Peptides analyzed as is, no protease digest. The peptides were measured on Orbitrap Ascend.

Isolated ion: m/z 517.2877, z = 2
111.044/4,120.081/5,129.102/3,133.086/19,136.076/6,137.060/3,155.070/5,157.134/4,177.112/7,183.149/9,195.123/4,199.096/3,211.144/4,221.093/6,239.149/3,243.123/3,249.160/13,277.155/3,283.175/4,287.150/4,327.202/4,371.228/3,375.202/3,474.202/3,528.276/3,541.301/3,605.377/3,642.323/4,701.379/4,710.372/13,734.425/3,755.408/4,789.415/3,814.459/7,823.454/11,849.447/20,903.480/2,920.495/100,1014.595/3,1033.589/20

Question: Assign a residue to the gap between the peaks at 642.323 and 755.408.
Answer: For a gap of 113.085, the match is leucine or isoleucine (L/I), with residue mass 113.084.

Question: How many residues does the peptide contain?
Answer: Its length is 9 residues.

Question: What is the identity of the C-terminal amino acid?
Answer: L/I (leucine or isoleucine).

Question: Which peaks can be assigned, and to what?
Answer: 120.081 imm(F) | 157.134 a2 | 605.377 y5 | 642.323 b6 | 734.425 y6 | 755.408 b7 | 849.447 y7 | 920.495 y8

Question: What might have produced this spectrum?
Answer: IADEGRLFL
How sure: 99%

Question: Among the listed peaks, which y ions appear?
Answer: y5, y6, y7 and y8.

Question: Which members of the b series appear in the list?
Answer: b6 and b7.